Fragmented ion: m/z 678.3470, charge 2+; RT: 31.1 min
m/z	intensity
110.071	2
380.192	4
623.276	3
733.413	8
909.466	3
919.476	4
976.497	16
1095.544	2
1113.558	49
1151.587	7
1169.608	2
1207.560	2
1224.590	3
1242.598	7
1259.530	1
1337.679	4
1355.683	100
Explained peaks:
  733.413 y5
  919.476 y7 +GE
  976.497 y8 +G
  1113.558 y9 +H
  1242.598 y10 +E
  380.192 b3 +IEH
  623.276 b6 +GGE
  1151.587 b10
  1095.544 y9-H2O
  1224.590 y10-H2O
  1355.683 p
  110.071 H immonium
First choice: IEHGGEPFRKW, very high, 99%
Modifications: none | Monoisotopic mass: 1354.6782 Da | Share of listed intensity explained: 94% | Bonds covered: 6 of 10 | Protein: Zinc finger protein 786 (ZNF786, Q8N393) | Stretches of unproven order: G5-E6, P7-K10

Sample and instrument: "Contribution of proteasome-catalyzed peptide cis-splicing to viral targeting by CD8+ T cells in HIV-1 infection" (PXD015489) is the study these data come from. The origin of the sample is Homo sapiens. Experimental condition: strain: C8166; material: T cell line cells; treatment: HIV-1 IIIB infection; extract: HLA class I-bound peptides (W6/32 immunoprecipitation). Peptides analyzed as is, no protease digest. Spectra from Orbitrap Fusion Lumos.